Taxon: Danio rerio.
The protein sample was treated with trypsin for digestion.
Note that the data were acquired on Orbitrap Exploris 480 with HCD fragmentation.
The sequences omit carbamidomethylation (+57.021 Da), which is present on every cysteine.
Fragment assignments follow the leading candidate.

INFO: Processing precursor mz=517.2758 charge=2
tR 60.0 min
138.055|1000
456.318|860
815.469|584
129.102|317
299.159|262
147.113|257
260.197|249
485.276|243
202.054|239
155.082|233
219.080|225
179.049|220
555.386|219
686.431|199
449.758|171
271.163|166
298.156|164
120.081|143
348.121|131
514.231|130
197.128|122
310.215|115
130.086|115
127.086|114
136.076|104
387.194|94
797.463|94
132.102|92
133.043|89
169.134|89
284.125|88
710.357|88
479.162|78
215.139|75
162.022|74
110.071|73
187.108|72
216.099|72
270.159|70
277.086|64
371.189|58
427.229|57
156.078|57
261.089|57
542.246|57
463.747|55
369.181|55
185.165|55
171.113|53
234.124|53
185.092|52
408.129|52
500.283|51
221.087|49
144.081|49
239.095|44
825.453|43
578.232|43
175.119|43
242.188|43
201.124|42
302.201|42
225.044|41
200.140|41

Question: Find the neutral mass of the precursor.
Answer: A neutral mass of 1032.537 Da follows from (m/z − 1.00728) × 2.

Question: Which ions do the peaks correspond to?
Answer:
- 456.318: y4
- 815.469: y7
- 129.102: y1-H2O
- 147.113: y1
- 260.197: y2
- 485.276: precursor-CH4SO++
- 155.082: b2-CH4SO
- 219.080: b2
- 555.386: y5
- 686.431: y6
- 348.121: b3
- 514.231: b5-CH4SO
- 310.215: internal PVL
- 130.086: y1-NH3
- 797.463: y7-H2O
- 284.125: b3-CH4SO
- 710.357: b7-CH4SO
- 479.162: b4
- 408.129: internal M[+15.9949]EM
- 578.232: b5
- 242.188: y2-H2O

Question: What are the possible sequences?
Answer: AM[+15.9949]EMVPVLK, 0.99

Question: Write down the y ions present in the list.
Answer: y1, y2, y4, y5, y6 and y7.

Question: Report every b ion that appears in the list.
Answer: b2, b3, b4 and b5.

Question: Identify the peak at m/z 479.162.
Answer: The peak at m/z 479.162 is b4: the first 4 residues (AMEM), charge 1+.

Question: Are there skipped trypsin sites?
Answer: Zero.